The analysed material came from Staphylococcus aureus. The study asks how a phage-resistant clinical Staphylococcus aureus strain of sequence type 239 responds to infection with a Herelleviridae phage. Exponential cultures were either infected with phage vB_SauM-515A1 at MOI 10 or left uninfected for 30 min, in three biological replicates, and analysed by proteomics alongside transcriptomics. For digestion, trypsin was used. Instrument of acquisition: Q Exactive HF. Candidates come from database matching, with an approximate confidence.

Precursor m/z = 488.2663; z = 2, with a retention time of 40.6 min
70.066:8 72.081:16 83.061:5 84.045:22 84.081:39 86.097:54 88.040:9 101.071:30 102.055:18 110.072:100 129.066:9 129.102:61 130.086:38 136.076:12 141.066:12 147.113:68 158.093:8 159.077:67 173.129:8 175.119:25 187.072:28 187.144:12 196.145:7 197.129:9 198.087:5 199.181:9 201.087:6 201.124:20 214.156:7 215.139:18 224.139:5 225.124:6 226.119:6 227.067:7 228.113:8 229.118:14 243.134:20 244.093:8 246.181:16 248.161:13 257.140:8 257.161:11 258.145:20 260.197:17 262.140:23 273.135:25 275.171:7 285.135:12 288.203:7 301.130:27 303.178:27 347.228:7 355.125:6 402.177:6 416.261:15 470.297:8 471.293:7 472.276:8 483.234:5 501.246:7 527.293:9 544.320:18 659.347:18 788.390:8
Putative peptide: HYTVQSLK - 0.99
Modified residues: none
Precursor mass error: -0.5 ppm
Bonds covered: 6 of 7
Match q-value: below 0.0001
Measured neutral mass: 974.518 Da
Order taken from the database: H1-Y2
Matched peaks: 72.081 immonium V, 84.045 immonium Q-NH3, 84.081 immonium K-NH3, 86.097 immonium L/I, 101.071 immonium Q, 110.072 immonium H, 129.102 y1-H2O, 130.086 y1-NH3, 136.076 immonium Y, 147.113 y1, 260.197 y2, 273.135 a2, 301.130 b2, 347.228 y3, 402.177 b3, 483.234 b4-H2O, 501.246 b4
Likely also present: DAEDQLGAR, 2+, precursor 487.73. Ions: 175.119 y1, 187.072 b2, 303.178 y3, 416.261 y4, 544.320 y5, 659.347 y6, 788.390 y7